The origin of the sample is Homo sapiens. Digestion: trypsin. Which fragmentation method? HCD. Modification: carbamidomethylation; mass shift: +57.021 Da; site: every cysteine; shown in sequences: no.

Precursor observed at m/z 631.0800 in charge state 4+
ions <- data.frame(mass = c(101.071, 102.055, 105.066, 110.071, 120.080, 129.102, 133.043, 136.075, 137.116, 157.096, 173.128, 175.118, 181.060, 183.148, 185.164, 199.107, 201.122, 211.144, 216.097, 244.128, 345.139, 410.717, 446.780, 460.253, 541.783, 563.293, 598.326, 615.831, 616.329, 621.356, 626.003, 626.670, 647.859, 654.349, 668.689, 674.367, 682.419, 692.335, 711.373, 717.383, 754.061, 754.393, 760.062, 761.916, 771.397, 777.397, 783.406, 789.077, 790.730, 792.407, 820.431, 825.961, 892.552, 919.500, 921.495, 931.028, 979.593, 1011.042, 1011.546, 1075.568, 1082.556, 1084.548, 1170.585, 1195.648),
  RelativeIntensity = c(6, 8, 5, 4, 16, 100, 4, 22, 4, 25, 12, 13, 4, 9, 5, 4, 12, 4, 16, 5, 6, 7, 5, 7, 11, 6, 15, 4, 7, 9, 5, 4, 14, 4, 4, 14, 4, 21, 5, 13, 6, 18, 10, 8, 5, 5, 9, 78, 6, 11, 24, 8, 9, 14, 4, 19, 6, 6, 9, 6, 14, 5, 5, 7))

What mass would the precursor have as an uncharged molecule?
2520.291 Da, i.e. (m/z − 1.00728) × 4.

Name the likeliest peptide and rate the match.
[Carbamyl]-LSQECPIKEVVLYVKEEMKR
How sure: confident, 99%

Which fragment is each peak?
mz,ion
101.07,immonium Q
102.06,immonium E
129.10,a1
133.04,immonium C(cam)
136.08,immonium Y
157.10,b1
175.12,y1
183.15,int(PI-CO)
211.14,int(PI)
216.10,int(SQ)
244.13,b2
345.14,int(SQE)
410.72,y6++
460.25,y7++
541.78,y8++
563.29,y4
598.33,y9++
647.86,y10++
674.37,y16+++
692.34,y5
711.37,b12-H2O++
717.38,y17+++
760.06,y18+++
761.92,y12++
789.08,y19+++
820.43,y6
825.96,y13++
919.50,y7
931.03,y15++
1011.04,y16++
1011.55,y16++ M+1
1075.57,y17++
1082.56,y8
1195.65,y9

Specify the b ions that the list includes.
b1 and b2.

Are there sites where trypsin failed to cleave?
Cleavage was missed after K8, K15 and K19, for a total of 3.